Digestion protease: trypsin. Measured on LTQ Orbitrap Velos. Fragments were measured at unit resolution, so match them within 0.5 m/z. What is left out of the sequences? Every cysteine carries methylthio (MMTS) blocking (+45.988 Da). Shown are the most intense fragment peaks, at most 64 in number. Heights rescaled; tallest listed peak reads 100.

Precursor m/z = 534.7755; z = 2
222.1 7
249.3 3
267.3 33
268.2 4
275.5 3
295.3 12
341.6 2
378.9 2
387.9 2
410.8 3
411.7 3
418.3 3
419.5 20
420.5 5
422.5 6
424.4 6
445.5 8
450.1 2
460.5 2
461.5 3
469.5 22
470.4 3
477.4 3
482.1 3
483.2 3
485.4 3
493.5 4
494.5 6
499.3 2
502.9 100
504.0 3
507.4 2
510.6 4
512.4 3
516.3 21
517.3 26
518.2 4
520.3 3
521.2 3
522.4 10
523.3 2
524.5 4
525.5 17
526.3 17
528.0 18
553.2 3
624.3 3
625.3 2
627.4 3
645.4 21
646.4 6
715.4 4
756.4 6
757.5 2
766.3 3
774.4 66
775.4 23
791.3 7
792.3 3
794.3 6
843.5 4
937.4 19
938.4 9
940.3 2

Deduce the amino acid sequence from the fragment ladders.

Charge 2+ and m/z 534.7755 put the neutral mass of the precursor at 1067.536 Da.

y ladder (C-terminus first), start = water + proton (19.018):
y? 516.3: +497.3 = a gap, left open
y? 645.4: +129.1 = E
y? 774.4: +129.0 = E
y? 937.4: +163.0 = Y
MH+ exceeds the last y ion by 131.1, corresponding to M

From a start of one proton (1.007), the b ions read from the N-terminal end:
b2 295.3: +294.3 = a gap consistent with F + F, or F + M(+15.99), or M + Y, or M(+15.99) + M(+15.99)
b4 553.2: +257.9 = maybe E + E
b5 624.3: +71.1 = A
b7 794.3: +170.0 = a gap consistent with A + V, or G + L/I
From the last b ion to the whole peptide (MH+, less water): 256.2 = maybe K/Q + K/Q

Together the steps give MYEEA[170.0 Da][256.2 Da], with each open stretch written as its mass.

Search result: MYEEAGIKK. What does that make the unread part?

GI weighs 170.106, for the gap of 170.0.
KK weighs 256.190, for the gap of 256.2.
Calculated mass 1067.532 Da; observed 1067.536 Da.

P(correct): 0.99
Identified fragments: [(267.3, "a2"), (295.3, "b2"), (469.5, "y8 2+"), (499.3, "y5-NH3"), (516.3, "y5"), (525.5, "precursor-H2O 2+"), (553.2, "b4"), (624.3, "b5"), (627.4, "y6-H2O"), (645.4, "y6"), (646.4, "y6 isotope"), (756.4, "y7-H2O"), (774.4, "y7"), (775.4, "y7 isotope"), (794.3, "b7"), (937.4, "y8"), (938.4, "y8 isotope")]